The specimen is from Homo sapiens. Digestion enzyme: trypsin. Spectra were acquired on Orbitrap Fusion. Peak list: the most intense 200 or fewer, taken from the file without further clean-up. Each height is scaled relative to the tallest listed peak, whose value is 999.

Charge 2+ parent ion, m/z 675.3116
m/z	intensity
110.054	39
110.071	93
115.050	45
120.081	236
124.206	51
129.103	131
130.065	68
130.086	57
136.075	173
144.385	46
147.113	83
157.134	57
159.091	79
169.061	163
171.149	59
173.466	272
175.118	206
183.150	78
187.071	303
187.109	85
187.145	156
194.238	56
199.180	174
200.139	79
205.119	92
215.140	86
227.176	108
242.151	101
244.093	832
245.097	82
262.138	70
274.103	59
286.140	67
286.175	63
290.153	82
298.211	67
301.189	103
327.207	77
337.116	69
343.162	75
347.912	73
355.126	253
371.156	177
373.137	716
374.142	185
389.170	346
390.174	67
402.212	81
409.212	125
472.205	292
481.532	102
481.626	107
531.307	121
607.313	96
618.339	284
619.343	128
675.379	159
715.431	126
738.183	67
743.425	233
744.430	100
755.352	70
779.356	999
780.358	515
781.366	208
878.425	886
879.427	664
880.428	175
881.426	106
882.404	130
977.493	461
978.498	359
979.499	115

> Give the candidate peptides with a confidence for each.
[+42.0106]-SGGEVVC[+58.0055]SGWLR (confidence 99%)

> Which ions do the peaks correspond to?
115.050,GG internal
159.091,W immonium
169.061,b2-H2O
175.118,y1
187.071,b2
244.093,b3
245.097,b3 13C
286.140,GEV internal
343.162,GGEV internal
355.126,b4-H2O
373.137,b4
374.142,b4 13C
472.205,b5
531.307,y4
618.339,y5
619.343,y5 13C
779.356,y6
780.358,y6 13C
781.366,y6 13C2
878.425,y7
879.427,y7 13C
880.428,y7 13C2
881.426,y7 13C3
977.493,y8
978.498,y8 13C
979.499,y8 13C2

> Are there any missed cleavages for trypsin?
No site was missed.